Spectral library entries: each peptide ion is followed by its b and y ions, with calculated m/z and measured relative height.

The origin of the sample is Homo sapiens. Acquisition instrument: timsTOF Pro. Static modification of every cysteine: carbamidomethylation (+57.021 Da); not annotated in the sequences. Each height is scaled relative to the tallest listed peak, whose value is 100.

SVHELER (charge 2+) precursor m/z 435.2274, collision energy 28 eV
304.162	13	y2
324.167	10	b3
417.246	32	y3
453.209	13	b4
546.288	50	y4
566.293	5	b5
683.347	100	y5
695.336	4	b6
782.416	13	y6

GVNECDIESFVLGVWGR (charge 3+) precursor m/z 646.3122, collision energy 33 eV
418.220	64	y3
517.288	77	y4
574.310	100	y5
575.306	47	y10(2+)
687.394	50	y6
786.462	40	y7
788.324	32	b7
917.367	47	b8
933.531	19	y8
1004.399	18	b9
1020.562	34	y9
1149.605	23	y10
1151.467	10	b10
1250.536	87	b11

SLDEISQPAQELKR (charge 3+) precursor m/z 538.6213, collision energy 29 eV
303.214	74	y2
316.150	96	b3
372.722	77	y6(2+)
416.298	54	y3
421.248	58	y7(2+)
445.193	91	b4
528.793	100	y9(2+)
545.341	100	y4
585.336	57	y10(2+)
649.857	63	y11(2+)
673.399	60	y5
707.370	52	y12(2+)
744.436	33	y6
841.489	74	y7
969.548	54	y8
1056.580	54	y9
1169.664	36	y10